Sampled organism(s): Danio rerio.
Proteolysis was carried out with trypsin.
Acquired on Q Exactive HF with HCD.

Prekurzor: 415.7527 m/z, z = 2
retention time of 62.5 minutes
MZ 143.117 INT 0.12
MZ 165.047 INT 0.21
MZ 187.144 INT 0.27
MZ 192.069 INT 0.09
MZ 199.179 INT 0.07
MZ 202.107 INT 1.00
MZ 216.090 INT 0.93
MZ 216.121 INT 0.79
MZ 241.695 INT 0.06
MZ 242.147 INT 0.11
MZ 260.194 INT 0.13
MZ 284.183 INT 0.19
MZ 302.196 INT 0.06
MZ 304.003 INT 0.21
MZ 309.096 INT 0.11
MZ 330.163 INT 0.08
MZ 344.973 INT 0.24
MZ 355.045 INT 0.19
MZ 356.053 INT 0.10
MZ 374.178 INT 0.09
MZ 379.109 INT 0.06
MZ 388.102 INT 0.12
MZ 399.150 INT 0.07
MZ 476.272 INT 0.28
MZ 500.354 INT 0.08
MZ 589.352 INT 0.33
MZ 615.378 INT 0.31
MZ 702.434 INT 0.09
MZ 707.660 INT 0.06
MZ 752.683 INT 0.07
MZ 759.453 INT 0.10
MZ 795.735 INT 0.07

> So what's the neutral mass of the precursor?
829.491 Da. Working: subtract the proton mass 1.00728 from the m/z, then multiply by 2.

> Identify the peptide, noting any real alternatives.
{"AGLLSELK": 0.99}

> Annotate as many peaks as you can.
| m/z | ion |
|---|---|
| 589.352 | y5 |
| 476.272 | y4 |
| 260.194 | y2 |
| 242.147 | b3 |
| 759.453 | y7 |
| 702.434 | y6 |